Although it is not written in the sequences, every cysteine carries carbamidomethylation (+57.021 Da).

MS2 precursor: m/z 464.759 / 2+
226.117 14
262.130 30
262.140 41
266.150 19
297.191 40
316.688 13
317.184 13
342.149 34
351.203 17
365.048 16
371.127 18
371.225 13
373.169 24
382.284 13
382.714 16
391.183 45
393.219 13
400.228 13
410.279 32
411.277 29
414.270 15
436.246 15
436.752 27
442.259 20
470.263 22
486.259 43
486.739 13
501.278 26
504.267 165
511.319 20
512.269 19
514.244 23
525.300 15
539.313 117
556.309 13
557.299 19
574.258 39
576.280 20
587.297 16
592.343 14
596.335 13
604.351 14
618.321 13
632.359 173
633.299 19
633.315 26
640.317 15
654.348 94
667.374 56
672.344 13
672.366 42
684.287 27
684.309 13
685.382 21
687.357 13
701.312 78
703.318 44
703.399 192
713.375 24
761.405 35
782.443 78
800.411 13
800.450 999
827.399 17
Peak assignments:
y2 +DK: 262.140
y3 +E: 391.183
y4 +I: 504.267
y5 +K: 632.359
y5(2+): 316.688
y6 +A: 703.399
y7 +P: 800.450
y8(2+) +A: 436.246
b3 +GAP: 226.117
b7: 667.374
y3-18: 373.169
y4-18: 486.259
y6-18: 685.382
y7-18: 782.443
int. PAK: 297.191
int. PAKI: 410.279
int. PAKIED: 654.348
Candidate sequences:
  GAPAKIEDK 99%
Chemical formula: C40H69N11O14
Theoretical neutral mass: 927.5025 Da
Intensity explained: 65%
Protein: TonB-dependent receptor (CCNA_03444, A0A0H3CDA5)
Precursor neutral mass: 927.503 Da
Residues whose order the peaks leave open: D8-K9

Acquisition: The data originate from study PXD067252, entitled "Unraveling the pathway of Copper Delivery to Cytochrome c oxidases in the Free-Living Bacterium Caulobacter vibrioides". Sample organism: Caulobacter vibrioides NA1000. Recorded for this sample: strain: NA1000; material: whole cells. The enzyme used for digestion was trypsin. The experiment used timsTOF Pro as its mass spectrometer.